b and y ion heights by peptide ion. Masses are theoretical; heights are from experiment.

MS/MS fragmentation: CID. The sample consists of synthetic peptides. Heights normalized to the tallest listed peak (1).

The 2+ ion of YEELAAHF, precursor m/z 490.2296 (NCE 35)
(166.086, 0.04) [y_1] (293.113, 0.50) [b_2] (303.145, 0.05) [y_2] (374.182, 0.09) [y_3] (407.690, 0.09) [b_7++] (408.698, 0.04) [y_7++] (422.156, 0.14) [b_3] (445.219, 0.28) [y_4] (535.240, 0.09) [b_4] (558.303, 0.24) [y_5]
(606.277, 0.05) [b_5] (677.314, 0.03) [b_6] (687.346, 1.00) [y_6] (814.373, 0.10) [b_7] (816.389, 0.09) [y_7]

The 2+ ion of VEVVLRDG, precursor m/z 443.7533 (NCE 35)
(191.066, 0.09) [y_2] (229.118, 0.67) [b_2] (328.187, 0.26) [b_3] (329.698, 0.03) [y_6++] (347.167, 0.14) [y_3] (348.724, 0.07) [b_6++] (394.219, 0.15) [y_7++] (406.237, 0.12) [b_7++] (427.255, 0.18) [b_4] (460.251, 0.25) [y_4]
(540.339, 0.08) [b_5] (559.320, 0.45) [y_5] (658.388, 1.00) [y_6] (696.440, 0.21) [b_6] (787.431, 0.04) [y_7]

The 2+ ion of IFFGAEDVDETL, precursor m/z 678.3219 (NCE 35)
(233.150, 0.29) [y_2] (261.160, 0.11) [b_2] (362.192, 0.05) [y_3] (408.228, 0.15) [b_3] (465.250, 0.06) [b_4] (477.219, 0.35) [y_4] (536.287, 0.26) [b_5] (576.288, 0.18) [y_5] (665.329, 0.60) [b_6] (691.314, 0.31) [y_6]
(780.356, 0.18) [b_7] (820.357, 0.32) [y_7] (879.425, 1.00) [b_8] (891.394, 0.06) [y_8] (948.416, 0.21) [y_9] (994.452, 0.19) [b_9] (1095.484, 0.06) [y_10] (1123.494, 0.74) [b_10] (1224.542, 0.42) [b_11]

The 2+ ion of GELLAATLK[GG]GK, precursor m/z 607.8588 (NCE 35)
(187.071, 0.05) [b_2] (204.134, 0.13) [y_2] (300.155, 0.42) [b_3] (401.743, 0.02) [y_7++] (413.239, 0.21) [b_4] (446.272, 0.42) [y_3] (458.285, 0.07) [y_8++] (484.277, 0.26) [b_5] (506.295, 0.04) [b_9++] (514.827, 0.27) [y_9++]
(555.314, 0.28) [b_6] (559.356, 0.32) [y_4] (579.348, 0.06) [y_10++] (656.361, 0.11) [b_7] (660.404, 0.57) [y_5] (731.441, 0.88) [y_6] (769.445, 0.13) [b_8] (802.478, 1.00) [y_7] (915.562, 0.26) [y_8] (1011.583, 0.30) [b_9]
(1028.646, 0.02) [y_9] (1068.605, 0.07) [b_10]

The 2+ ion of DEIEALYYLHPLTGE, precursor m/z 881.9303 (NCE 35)
(306.130, 0.04) [y_3] (358.161, 0.04) [b_3] (419.214, 0.01) [y_4] (487.203, 0.03) [b_4] (516.266, 0.39) [y_5] (558.241, 0.13) [b_5] (638.832, 0.02) [y_11++] (653.325, 0.70) [y_6] (671.325, 0.33) [b_6] (672.827, 0.08) [b_11++]
(703.354, 0.03) [y_12++] (759.896, 0.06) [y_13++] (766.409, 0.32) [y_7] (779.893, 0.06) [b_13++] (808.404, 0.03) [b_14++] (834.388, 0.51) [b_7] (929.473, 1.00) [y_8] (997.451, 0.30) [b_8] (1092.536, 0.88) [y_9] (1110.535, 0.63) [b_9]
(1205.620, 0.21) [y_10] (1247.594, 0.51) [b_10] (1276.657, 0.11) [y_11] (1405.700, 0.07) [y_12] (1457.731, 0.11) [b_12] (1558.779, 0.04) [b_13]

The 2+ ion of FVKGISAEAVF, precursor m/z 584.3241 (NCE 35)
(166.086, 0.02) [y_1] (247.144, 0.04) [b_2] (265.155, 0.06) [y_2] (336.192, 0.01) [y_3] (375.239, 0.05) [b_3] (416.732, 0.04) [b_8++] (452.250, 0.62) [b_9++] (465.234, 0.03) [y_4] (501.785, 1.00) [b_10++] (510.790, 0.01) [y_10++]
(536.271, 0.01) [y_5] (545.345, 0.17) [b_5] (623.304, 0.05) [y_6] (632.377, 0.04) [b_6] (703.414, 0.06) [b_7] (793.409, 0.03) [y_8] (832.456, 0.11) [b_8] (903.493, 0.55) [b_9] (921.504, 0.09) [y_9] (1002.562, 0.28) [b_10]

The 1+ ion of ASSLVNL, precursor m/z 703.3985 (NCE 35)
(246.145, 0.05) [y_2] (345.213, 0.12) [y_3] (359.193, 0.14) [b_4] (458.297, 1.00) [y_4] (545.329, 0.13) [y_5] (572.304, 0.40) [b_6] (632.361, 0.03) [y_6]

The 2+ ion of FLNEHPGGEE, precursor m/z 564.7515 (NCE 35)
(261.160, 0.22) [b_2] (375.203, 0.05) [b_3] (377.654, 0.01) [y_7++] (434.675, 0.03) [y_8++] (488.199, 0.28) [y_5] (491.217, 0.20) [y_9++] (504.245, 0.05) [b_4] (625.258, 0.11) [y_6] (641.304, 0.21) [b_5] (738.357, 0.01) [b_6]
(754.300, 0.10) [y_7] (852.400, 0.04) [b_8] (868.343, 1.00) [y_8] (981.442, 0.15) [b_9]

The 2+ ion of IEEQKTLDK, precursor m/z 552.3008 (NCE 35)
(243.134, 0.39) [b_2] (262.140, 0.13) [y_2] (366.716, 0.02) [y_6++] (372.177, 0.10) [b_3] (375.224, 0.09) [y_3] (431.237, 0.20) [y_7++] (476.271, 0.31) [y_4] (479.248, 0.03) [b_8++] (495.759, 0.59) [y_8++] (500.235, 0.11) [b_4]
(604.366, 0.20) [y_5] (628.330, 0.06) [b_5] (729.378, 0.08) [b_6] (732.425, 0.31) [y_6] (842.462, 0.15) [b_7] (861.468, 1.00) [y_7] (957.489, 0.49) [b_8] (990.510, 0.15) [y_8]

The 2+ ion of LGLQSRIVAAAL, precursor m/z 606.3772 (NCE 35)
(203.139, 0.07) [y_2] (274.176, 0.04) [y_3] (284.197, 0.03) [b_3] (345.213, 0.09) [y_4] (412.255, 0.02) [b_4] (444.282, 0.04) [y_5] (469.793, 0.12) [b_9++] (499.287, 0.02) [b_5] (505.311, 0.56) [b_10++] (521.324, 0.02) [y_10++]
(540.830, 1.00) [b_11++] (549.835, 0.05) [y_11++] (557.366, 0.03) [y_6] (655.389, 0.04) [b_6] (713.467, 0.01) [y_7] (768.473, 0.07) [b_7] (800.499, 0.05) [y_8] (867.541, 0.31) [b_8] (928.557, 0.03) [y_9] (938.578, 0.18) [b_9]
(1009.615, 0.22) [b_10] (1080.652, 0.03) [b_11]